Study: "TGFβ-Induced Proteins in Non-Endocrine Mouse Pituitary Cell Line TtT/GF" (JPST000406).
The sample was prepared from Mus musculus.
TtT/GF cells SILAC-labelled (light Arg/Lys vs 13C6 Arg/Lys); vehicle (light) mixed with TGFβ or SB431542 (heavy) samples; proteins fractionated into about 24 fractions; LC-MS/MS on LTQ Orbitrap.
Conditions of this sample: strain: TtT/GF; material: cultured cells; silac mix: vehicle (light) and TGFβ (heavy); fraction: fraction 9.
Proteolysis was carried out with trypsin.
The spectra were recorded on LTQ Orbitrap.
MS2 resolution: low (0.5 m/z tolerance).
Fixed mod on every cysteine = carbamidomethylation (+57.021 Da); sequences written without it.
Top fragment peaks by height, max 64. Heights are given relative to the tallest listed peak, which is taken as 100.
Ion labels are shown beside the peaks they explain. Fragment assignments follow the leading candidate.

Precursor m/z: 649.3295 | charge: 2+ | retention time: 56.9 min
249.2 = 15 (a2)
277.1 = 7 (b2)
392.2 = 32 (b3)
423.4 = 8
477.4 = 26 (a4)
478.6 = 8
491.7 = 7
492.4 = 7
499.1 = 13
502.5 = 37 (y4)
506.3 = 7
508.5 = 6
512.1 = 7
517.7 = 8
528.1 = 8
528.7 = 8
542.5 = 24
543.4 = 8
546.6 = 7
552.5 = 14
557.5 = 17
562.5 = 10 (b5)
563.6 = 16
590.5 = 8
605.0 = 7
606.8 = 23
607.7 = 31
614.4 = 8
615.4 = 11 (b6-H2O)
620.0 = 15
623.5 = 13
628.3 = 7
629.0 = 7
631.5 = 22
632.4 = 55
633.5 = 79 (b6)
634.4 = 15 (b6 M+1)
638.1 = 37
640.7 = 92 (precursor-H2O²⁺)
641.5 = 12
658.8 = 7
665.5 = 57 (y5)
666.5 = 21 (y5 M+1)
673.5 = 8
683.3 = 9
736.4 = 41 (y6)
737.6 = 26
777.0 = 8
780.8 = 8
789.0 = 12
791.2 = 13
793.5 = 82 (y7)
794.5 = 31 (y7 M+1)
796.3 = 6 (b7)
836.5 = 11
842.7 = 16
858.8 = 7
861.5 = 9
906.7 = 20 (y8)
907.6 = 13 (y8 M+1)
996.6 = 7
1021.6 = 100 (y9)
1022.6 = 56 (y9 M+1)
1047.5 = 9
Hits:
  YLDLGAYYSAR(+6.02) (99%)
Modifications: a heavy SILAC label on R11
Monoisotopic mass: 1296.6446 Da
Explained intensity: 57%
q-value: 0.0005
Measured neutral mass: 1296.644 Da
Order taken from the database: Y1-L2, Y8-R11